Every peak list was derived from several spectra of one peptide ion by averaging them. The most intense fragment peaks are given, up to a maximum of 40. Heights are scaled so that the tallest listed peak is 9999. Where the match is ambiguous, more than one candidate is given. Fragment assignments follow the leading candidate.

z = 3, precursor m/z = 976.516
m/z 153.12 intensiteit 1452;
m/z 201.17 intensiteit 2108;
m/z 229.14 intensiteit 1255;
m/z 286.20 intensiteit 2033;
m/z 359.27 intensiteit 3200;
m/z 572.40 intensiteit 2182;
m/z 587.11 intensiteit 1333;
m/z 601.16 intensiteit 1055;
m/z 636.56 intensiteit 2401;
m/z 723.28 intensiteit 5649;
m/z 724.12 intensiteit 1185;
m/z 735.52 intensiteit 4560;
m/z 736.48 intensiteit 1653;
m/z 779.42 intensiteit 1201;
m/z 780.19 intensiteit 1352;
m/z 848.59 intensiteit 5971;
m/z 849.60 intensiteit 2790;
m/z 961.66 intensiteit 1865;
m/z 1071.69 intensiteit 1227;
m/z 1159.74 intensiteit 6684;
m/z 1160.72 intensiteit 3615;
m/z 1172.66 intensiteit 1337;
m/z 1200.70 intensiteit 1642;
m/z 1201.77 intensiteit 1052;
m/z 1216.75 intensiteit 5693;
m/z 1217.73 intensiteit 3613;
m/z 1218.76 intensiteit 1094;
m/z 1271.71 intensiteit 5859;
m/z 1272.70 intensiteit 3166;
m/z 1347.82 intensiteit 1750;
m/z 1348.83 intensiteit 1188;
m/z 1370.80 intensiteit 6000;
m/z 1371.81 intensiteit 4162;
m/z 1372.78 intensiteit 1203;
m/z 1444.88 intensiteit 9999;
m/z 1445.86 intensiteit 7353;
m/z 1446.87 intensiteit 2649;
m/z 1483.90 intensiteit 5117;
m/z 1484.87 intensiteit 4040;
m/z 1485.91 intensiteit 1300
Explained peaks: 359.27 [y3] | 572.40 [y5] | 601.16 [b11^2] | 636.56 [b12^2] | 723.28 [y13^2] | 735.52 [y6] | 736.48 [y6 M+1] | 779.42 [y14^2] | 848.59 [y7] | 849.60 [y7 M+1] | 961.66 [y8] | 1071.69 [b10] | 1159.74 [y10] | 1160.72 [y10 M+1] | 1172.66 [a11] | 1200.70 [b11] | 1201.77 [b11 M+1] | 1216.75 [y11] | 1217.73 [y11 M+1] | 1271.71 [b12] | 1272.70 [b12 M+1] | 1347.82 [y12] | 1348.83 [y12 M+1] | 1370.80 [b13] | 1371.81 [b13 M+1] | 1444.88 [y13] | 1445.86 [y13 M+1] | 1483.90 [b14] | 1484.87 [b14 M+1]
Plausible peptides:
  VSTEGLISHFEAVLPMGPTIIYNVPSR - 99%
PTMs: none; Elemental formula: C133H211N33O39S; Share of listed intensity explained: 86%; Stretches of unproven order: V1-F10, P18-T19, N23-V24, P25-R27

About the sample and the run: Sample from Zea mays. Precursor fragmentation: HCD. Expect fragment mass errors of up to 0.5 m/z.